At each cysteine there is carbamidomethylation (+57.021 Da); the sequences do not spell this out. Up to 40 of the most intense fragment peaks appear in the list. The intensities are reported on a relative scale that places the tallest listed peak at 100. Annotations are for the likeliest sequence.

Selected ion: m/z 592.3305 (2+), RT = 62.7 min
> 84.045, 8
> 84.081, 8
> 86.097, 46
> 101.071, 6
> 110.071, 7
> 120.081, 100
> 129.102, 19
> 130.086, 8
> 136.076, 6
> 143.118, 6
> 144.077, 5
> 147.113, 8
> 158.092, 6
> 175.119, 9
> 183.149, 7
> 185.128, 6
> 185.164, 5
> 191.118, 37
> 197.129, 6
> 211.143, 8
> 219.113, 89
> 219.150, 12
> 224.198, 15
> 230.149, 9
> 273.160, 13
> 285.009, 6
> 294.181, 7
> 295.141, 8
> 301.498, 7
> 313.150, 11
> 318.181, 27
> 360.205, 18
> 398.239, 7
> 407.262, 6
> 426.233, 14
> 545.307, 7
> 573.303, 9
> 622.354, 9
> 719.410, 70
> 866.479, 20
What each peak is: y1 (147.113), y2 (294.181), y3 (407.262), y6 (622.354), y7 (719.410), y7²⁺ (360.205), y8 (866.479), b2 (219.113), b3 (318.181), y1-H2O (129.102), y1-NH3 (130.086), a2 (191.118), int. AL (185.128), int. PGSA (313.150), int. PGSAL (426.233), int. PGSALF (573.303), immonium K-NH3 (84.081), immonium L/I (86.097), immonium F (120.081)
Interpretation: FAVFPGSALFK
Estimated confidence: 0.99
Monoisotopic mass: 1182.6437 Da
Mass error: +2.3 ppm
Bonds covered: 7 of 10
Precursor neutral mass: 1182.646 Da
Order not shown by the fragments: F1-A2, G6-A8

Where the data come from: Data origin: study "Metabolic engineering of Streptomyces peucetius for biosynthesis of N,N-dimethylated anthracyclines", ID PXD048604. The sample was obtained from Streptomyces peucetius subsp. caesius. The protease here was trypsin. Fragmentation was carried out by HCD, with Q Exactive HF as the instrument.